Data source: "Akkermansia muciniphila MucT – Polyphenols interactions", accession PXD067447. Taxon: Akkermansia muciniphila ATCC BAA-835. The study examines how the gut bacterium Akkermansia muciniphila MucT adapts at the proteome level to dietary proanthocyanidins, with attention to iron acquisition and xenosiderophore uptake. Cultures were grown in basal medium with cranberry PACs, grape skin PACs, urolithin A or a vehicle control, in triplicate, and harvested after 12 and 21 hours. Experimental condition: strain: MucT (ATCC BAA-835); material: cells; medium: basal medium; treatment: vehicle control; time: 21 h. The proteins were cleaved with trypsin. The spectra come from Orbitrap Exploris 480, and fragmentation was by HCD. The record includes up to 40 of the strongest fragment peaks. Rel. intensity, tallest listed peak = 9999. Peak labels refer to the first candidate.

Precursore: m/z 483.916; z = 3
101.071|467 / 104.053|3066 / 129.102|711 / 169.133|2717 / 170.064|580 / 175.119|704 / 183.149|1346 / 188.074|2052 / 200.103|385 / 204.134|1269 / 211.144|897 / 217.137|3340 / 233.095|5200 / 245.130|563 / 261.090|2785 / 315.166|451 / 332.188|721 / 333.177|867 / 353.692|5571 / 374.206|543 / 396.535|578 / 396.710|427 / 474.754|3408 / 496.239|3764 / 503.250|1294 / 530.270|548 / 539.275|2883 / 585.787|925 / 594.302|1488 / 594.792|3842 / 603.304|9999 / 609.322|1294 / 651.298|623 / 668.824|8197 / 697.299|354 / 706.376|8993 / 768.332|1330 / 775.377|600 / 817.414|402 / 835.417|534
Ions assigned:
ion	m/z
immonium Q	101.071
immonium M	104.053
y1	175.119
a2	217.137
b2	245.130
y5++	332.188
y6++	396.710
y8++	474.754
y9-H2O++	530.270
y9++	539.275
y10-H2O++	594.302
y10-NH3++	594.792
y10++	603.304
y11++	668.824
y6-NH3	775.377
Sequence: IMQEGVENRFAR
Confidence in the match: 99%
Molecular formula: C61H100N20O19S
Cleavages seen: 7 of 11
Precursor neutral mass: 1448.726 Da
Residues whose order the peaks leave open: G5-V6, N8-A11
Probable second peptide in the scan: MEPIYEGK, 2+, precursor 483.73. Ions: y2 204.134, b2 261.090, y3 333.177, y4 496.239, y5 609.322, y6 706.376, y7 835.417